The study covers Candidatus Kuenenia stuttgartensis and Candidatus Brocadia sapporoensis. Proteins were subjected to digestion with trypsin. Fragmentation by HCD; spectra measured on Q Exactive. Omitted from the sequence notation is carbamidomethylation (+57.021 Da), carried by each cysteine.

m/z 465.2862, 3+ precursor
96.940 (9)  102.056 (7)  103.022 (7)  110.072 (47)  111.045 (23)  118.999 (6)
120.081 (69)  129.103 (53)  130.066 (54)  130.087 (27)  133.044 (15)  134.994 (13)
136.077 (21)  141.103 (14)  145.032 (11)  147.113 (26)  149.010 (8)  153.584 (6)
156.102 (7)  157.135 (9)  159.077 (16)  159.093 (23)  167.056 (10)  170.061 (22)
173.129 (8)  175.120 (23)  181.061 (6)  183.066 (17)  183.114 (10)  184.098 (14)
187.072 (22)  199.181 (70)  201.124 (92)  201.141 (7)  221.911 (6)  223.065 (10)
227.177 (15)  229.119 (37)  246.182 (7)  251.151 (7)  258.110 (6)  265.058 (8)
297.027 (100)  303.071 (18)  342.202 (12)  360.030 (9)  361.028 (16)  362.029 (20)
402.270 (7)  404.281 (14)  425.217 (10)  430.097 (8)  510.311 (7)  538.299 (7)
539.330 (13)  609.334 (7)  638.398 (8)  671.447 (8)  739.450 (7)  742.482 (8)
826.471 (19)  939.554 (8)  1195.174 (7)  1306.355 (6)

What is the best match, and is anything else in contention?
LLDLLSTVHLAAK (99%)

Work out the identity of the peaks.
Imm-H = 110.07, y1-18 = 129.10, y1-17 = 130.09, y1 = 147.11, a2 = 199.18, y2-17 = 201.12, b2 = 227.18, b3 = 342.20, y4 = 402.27, int STVH = 425.22, y5 = 539.33, y6 = 638.40, y7 = 739.45, y8 = 826.47, y9 = 939.55

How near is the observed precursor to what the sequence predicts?
theoretical_mz=465.2853; error=+1.9 ppm.